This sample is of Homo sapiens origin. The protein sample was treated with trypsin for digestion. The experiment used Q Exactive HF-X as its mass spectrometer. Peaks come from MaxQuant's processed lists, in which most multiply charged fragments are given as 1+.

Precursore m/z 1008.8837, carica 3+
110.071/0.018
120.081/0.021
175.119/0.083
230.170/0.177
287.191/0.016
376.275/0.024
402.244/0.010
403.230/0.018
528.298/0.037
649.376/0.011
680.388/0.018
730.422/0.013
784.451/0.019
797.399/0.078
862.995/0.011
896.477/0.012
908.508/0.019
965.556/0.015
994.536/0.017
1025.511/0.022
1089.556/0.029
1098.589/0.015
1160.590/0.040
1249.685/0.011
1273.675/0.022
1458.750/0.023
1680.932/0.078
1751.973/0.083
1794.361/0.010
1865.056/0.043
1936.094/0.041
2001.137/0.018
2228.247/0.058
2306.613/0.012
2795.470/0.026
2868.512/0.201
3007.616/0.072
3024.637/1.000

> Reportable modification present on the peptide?
Modified: yes (a TMT 6/10/11-plex tag on the N-terminus and a TMT 6/10/11-plex tag on K12).

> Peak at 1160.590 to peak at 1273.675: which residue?
Peak-to-peak difference 113.085; matches leucine or isoleucine (L/I), residue mass 113.084.

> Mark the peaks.
3024.637 p | 230.170 intact tag | 1751.973 b14 | 175.119 y1 | 1680.932 b13 | 797.399 b7 | 2228.247 y19 | 1865.056 b15 | 1936.094 b16 | 1160.590 y11 | 528.298 b4 | 1089.556 y10 | 1458.750 y14 | 1025.511 b9 | 1273.675 y12 | 908.508 y15 2+ | 403.230 y3 | 287.191 b1

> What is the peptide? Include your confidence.
[TMT6plex]-GGPSPGDVEAIK[TMT6plex]NAIANASTLAEVER
Confidence: secure
Runners-up: none

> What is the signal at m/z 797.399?
Identity of m/z 797.399: b7 - the first 7 residues (GGPSPGD), charge 1+.

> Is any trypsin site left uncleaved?
Missed cleavage count: 1; located after K12.

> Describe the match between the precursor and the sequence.
The deviation from the calculated m/z of 1008.8837 is 0.0 ppm.